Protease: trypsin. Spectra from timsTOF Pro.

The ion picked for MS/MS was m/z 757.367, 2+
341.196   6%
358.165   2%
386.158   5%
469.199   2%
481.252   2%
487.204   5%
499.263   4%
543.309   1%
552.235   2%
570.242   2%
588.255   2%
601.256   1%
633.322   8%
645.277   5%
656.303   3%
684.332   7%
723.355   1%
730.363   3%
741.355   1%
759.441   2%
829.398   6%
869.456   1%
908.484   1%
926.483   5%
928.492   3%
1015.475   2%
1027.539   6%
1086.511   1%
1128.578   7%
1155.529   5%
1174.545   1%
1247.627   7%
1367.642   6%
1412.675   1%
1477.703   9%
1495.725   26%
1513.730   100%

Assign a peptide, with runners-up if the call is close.
(pyro)-QHHTTGLAWASHGK
Estimated confidence: 99%

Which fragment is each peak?
341.196 y3, 499.263 y5, 869.456 y8, 926.483 y9, 1027.539 y10, 1128.578 y11, 633.322 y12^2, 386.158 b3, 487.204 b4, 588.255 b5, 645.277 b6, 829.398 b8, 1015.475 b9, 1086.511 b10, 1367.642 b13, 481.252 y5-H2O, 908.484 y9-H2O, 1247.627 y12-H2O, 469.199 b4-H2O, 570.242 b5-H2O, 1155.529 b11-H2O, 358.165 a3, 1513.730 parent

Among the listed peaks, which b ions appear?
b3, b4, b5, b6, b8, b9, b10 and b13.

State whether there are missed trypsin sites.
None present.